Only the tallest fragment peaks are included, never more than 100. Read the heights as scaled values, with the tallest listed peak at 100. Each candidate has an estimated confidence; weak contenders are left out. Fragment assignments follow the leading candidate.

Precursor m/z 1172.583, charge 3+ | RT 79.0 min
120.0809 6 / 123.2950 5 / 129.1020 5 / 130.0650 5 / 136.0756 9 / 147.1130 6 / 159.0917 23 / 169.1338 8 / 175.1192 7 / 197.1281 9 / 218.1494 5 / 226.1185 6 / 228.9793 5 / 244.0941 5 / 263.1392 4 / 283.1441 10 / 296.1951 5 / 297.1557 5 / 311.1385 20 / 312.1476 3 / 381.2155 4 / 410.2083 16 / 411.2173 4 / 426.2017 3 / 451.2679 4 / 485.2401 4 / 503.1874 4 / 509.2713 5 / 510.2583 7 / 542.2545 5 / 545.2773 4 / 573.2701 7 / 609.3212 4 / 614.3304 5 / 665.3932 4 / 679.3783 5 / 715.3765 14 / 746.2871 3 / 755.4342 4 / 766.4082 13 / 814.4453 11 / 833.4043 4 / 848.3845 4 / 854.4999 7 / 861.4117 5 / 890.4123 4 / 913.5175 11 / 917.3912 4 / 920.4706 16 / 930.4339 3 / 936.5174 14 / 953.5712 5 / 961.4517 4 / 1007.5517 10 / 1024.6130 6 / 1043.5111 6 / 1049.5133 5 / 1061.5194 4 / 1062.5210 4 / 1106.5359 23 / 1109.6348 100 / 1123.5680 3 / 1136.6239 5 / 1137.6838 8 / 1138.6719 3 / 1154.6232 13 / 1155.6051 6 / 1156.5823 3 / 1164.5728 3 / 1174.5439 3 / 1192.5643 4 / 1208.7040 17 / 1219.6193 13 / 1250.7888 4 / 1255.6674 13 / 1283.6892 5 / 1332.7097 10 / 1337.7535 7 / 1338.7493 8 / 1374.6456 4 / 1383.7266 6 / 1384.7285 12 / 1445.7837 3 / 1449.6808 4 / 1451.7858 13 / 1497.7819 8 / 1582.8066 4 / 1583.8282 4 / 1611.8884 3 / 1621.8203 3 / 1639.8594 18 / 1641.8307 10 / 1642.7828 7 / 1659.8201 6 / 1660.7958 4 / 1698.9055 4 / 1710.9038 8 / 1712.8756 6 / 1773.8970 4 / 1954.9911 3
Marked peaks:
175.1192,y1 +R
451.2679,y3 +YI
614.3304,y4 +Y
715.3765,y5 +T
814.4453,y6 +V
913.5175,y7 +V
1109.6348,y9 +PV
1208.7040,y10 +V
1337.7535,y11 +E
1451.7858,y12 +N
1582.8066,y13 +M
1639.8594,y14 +G
1710.9038,y15 +A
861.4117,b10
1061.5194,b12 +SL
1192.5643,b13 +M
1449.6808,b16 +AEG
1621.8203,y14-18
226.1185,b3-18
297.1557,b4-18
485.2401,b6-18
542.2545,b7-18
930.4339,b11-18
1043.5111,b12-18
1174.5439,b13-18
1374.6456,b15-18
1164.5728,a13
169.1338,int VP-28
197.1281,int VP
244.0941,int NE
296.1951,int VPV
120.0809,immonium F
136.0756,immonium Y
159.0917,immonium W
1062.5210,b12 isotope
1338.7493,y11 isotope
Top hit: AATATSGPGFSLMAEGIGWAGMNEVPVVVTYYIR (confidence 0.99)
PTMs: none; Elemental formula: C159H243N39O47S2; Calculated monoisotopic mass: 3514.7265 Da; Backbone bonds with an ion: 17 of 33; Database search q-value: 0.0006; Neutral mass: 3514.727 Da

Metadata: Sample conditions: organism: Metallosphaera javensis and Candidatus Micrarchaeota ARM-1; material: whole cells; treatment: co-culture with symbiont ARM-1. Peptides were generated by digestion with trypsin. Spectra were acquired by HCD fragmentation; the instrument was Orbitrap Exploris 480.